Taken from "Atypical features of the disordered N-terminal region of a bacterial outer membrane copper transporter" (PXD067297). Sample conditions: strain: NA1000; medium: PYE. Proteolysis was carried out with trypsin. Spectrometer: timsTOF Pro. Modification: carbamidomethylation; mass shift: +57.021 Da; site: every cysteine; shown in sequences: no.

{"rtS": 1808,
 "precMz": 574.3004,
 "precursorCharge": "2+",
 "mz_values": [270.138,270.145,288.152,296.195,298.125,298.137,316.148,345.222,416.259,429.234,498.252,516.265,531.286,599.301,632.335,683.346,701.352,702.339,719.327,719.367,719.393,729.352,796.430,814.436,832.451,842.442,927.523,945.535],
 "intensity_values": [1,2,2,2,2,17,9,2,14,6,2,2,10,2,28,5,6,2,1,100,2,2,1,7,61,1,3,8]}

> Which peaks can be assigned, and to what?
y3 +GLR = 345.222; y4 +A = 416.259; y5 +D = 531.286; y6 +T = 632.335; y7 +S = 719.367; y8 +L = 832.451; y9 +I = 945.535; b3 +DSI = 316.148; b4 +L = 429.234; b5 +S = 516.265; y7-H2O = 701.352; y7-NH3 = 702.339; y8-H2O = 814.436; y9-H2O = 927.523; b3-H2O = 298.137; b5-H2O = 498.252; b6-H2O = 599.301; a3 = 288.152

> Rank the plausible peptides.
DSILSTDAGLR
Assignment confidence: very high, 99%
Competing matches: none

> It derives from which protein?
TonB-dependent receptor (CCNA_03023, A0A0H3CAJ6), residues 349 to 359.